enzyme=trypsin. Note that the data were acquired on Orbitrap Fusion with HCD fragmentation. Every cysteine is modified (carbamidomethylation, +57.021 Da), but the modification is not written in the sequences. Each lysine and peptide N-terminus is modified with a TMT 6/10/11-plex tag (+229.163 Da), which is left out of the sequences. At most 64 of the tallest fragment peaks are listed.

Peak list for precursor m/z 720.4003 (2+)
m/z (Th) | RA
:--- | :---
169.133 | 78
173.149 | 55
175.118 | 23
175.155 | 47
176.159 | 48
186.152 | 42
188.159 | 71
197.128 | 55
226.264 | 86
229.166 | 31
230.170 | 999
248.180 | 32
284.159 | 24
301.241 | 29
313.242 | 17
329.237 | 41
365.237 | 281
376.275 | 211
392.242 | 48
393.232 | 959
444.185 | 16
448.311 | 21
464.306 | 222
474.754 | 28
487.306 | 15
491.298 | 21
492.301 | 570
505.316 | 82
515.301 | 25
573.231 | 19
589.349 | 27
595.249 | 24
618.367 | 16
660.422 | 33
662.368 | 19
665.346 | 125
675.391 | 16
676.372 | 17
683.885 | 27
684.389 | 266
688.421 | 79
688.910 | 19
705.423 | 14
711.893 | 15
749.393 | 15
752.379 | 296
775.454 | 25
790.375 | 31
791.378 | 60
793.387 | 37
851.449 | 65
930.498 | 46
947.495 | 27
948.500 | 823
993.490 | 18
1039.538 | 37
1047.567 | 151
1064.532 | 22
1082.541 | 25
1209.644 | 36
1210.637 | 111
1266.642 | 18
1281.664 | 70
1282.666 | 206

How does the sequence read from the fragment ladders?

The uncharged mass of the precursor at m/z 720.4003 (2+) is 1438.786 Da.

The y-ion series, read from the C-terminus, with a start of 19.018 (water plus a proton):
y1 376.275: +357.257 = K(+229.16)
y2 505.316: +129.041 = E
y3 665.346: +160.030 = C(+57.02)
y4 752.379: +87.033 = S
y5 851.449: +99.070 = V
y6 948.500: +97.051 = P
y7 1047.567: +99.067 = V
Whole peptide (MH+) minus the last y ion: 392.23 = Y with the terminal +229.16

The b series is read from the N-terminus and starts from a proton (1.007):
b1 393.232: +392.225 = Y with the terminal +229.16
b2 492.301: +99.069 = V
b3 589.349: +97.048 = P
b4 688.421: +99.072 = V
b5 775.454: +87.033 = S
b7 1064.532: +289.078 = a gap, perhaps C(+57.02) + E
Remainder from the last b ion to MH+ minus water: 357.25 = K(+229.16)

The peptide assignment is YVPVSCEK, for which the calculated mass is 1438.790 Da.

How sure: firm
Explained peaks: [(169.133, "internal-VP-CO"), (197.128, "internal-VP"), (230.170, "cleaved tag"), (284.159, "internal-PVS"), (365.237, "a(1)"), (376.275, "y(1)"), (393.232, "b(1)"), (464.306, "a(2)"), (474.754, "y(6)^2+"), (487.306, "y(2)-H2O"), (492.301, "b(2)"), (505.316, "y(2)"), (573.231, "internal-PVSCE"), (589.349, "b(3)"), (660.422, "a(4)"), (665.346, "y(3)"), (688.421, "b(4)"), (711.893, "precursor-NH3^2+"), (752.379, "y(4)"), (775.454, "b(5)"), (851.449, "y(5)"), (930.498, "y(6)-H2O"), (948.500, "y(6)"), (1047.567, "y(7)"), (1064.532, "b(7)")]